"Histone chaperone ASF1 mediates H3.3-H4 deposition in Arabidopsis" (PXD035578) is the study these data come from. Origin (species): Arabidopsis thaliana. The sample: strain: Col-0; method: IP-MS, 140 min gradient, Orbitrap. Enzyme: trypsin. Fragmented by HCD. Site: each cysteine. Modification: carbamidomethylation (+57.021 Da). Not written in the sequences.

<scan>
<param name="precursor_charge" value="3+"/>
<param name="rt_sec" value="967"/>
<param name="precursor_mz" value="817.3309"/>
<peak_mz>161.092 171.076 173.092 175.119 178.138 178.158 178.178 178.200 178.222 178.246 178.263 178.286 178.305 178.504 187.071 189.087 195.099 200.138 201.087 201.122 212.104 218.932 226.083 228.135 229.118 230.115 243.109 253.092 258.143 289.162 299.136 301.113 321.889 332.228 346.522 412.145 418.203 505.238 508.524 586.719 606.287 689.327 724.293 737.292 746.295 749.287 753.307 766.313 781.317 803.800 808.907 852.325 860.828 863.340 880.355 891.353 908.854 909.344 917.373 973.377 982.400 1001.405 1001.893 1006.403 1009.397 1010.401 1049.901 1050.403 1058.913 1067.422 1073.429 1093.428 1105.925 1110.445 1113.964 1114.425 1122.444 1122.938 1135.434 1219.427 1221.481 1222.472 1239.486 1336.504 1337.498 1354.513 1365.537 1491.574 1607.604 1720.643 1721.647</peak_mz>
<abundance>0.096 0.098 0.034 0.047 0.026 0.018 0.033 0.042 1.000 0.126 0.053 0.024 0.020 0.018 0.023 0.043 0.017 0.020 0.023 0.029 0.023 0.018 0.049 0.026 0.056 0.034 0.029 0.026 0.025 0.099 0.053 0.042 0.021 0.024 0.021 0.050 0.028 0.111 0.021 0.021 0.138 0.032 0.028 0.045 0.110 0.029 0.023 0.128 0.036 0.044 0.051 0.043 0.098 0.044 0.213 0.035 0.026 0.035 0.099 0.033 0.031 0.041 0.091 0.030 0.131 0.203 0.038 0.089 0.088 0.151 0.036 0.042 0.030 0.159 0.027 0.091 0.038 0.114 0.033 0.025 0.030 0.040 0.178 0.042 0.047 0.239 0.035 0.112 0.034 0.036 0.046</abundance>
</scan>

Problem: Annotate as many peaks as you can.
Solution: a2 at 161.092 | b2-H2O at 171.076 | y1 at 175.119 | internal GE at 187.071 | b2 at 189.087 | internal IN-CO at 200.138 | internal TQ-H2O at 212.104 | internal IN at 228.135 | internal TQ at 230.115 | internal QN at 243.109 | internal DH at 253.092 | y2 at 289.162 | b3-H2O at 299.136 | internal NGE at 301.113 | y3 at 418.203 | y4 at 505.238 | y5 at 606.287 | y12-H2O++ at 737.292 | y12++ at 746.295 | y6-NH3 at 749.287 | y6 at 766.313 | y13++ at 803.800 | y14++ at 860.828 | y7-NH3 at 863.340 | y7 at 880.355 | y15-NH3++ at 908.854 | y15++ at 917.373 | b17++ at 973.377 | y17-H2O++ at 1001.405 | y17-NH3++ at 1001.893 | y8 at 1009.397 | y17++ at 1010.401 | y18-NH3++ at 1058.913 | y18++ at 1067.422 | y9-NH3 at 1093.428 | y9 at 1110.445 | y19-H2O++ at 1122.444 | y19-NH3++ at 1122.938 | y10-H2O at 1221.481 | y10-NH3 at 1222.472 | y10 at 1239.486 | y11-H2O at 1336.504 | y11-NH3 at 1337.498 | y11 at 1354.513 | y12 at 1491.574 | y14 at 1720.643 | y14 iso1 at 1721.647

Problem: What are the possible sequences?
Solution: STQNGEINDHDETENCTSENR - confident

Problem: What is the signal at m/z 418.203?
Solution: The identity of the m/z 418.203 peak is y3: the last 3 residues (ENR), charge 1+.

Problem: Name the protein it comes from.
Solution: Enhancer of mRNA-decapping protein 4 (VCS, Q9LTT8), residues 798 to 818; the same sequence is also encoded elsewhere (other genes: 3).

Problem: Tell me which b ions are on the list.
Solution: b2 and b17.

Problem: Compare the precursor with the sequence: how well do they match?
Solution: m/z (calc) = 817.3301; error = +1.0 ppm.